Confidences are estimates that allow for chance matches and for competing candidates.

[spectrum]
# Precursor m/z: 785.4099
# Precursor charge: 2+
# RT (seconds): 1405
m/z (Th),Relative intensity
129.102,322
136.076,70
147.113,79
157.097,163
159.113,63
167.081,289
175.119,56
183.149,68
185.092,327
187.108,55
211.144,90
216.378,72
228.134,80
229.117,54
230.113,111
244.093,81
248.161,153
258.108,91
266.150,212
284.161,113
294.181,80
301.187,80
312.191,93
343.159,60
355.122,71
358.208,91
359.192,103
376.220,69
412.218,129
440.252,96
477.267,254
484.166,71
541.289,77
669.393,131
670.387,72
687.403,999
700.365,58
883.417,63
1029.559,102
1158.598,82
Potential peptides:
1. PSVQENEVPLTQTK - 0.99
Formula: C67H112N18O25; Share of listed intensity explained: 88%; Backbone bonds with an ion: 9 of 13; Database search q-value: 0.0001; Precursor neutral mass: 1568.805 Da
Matched peaks: 687.403 = y6; 185.092 = b2; 129.102 = y1-H2O; 167.081 = b2-H2O; 477.267 = y4; 266.150 = b3-H2O; 157.097 = a2; 248.161 = y2; 669.393 = y6-H2O; 412.218 = b4; 284.161 = b3; 230.113 = int(TQ); 359.192 = y3-NH3; 1029.559 = y9; 440.252 = int(PLTQ); 312.191 = int(PLT); 258.108 = int(QE); 358.208 = y3-H2O; 211.144 = int(PL); 1158.598 = y10; 244.093 = int(EN); 228.134 = int(VQ); 294.181 = int(PLT-H2O); 147.113 = y1; 376.220 = y3; 183.149 = int(PL-CO); 159.113 = int(SV-CO); 883.417 = b8; 343.159 = int(NEV); 187.108 = int(SV); 229.117 = int(EV)

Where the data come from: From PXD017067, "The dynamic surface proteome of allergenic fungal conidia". Sample details: organism: Alternaria alternata; material: resting conidia. Digestion: trypsin. Mass spectrometer: Q Exactive.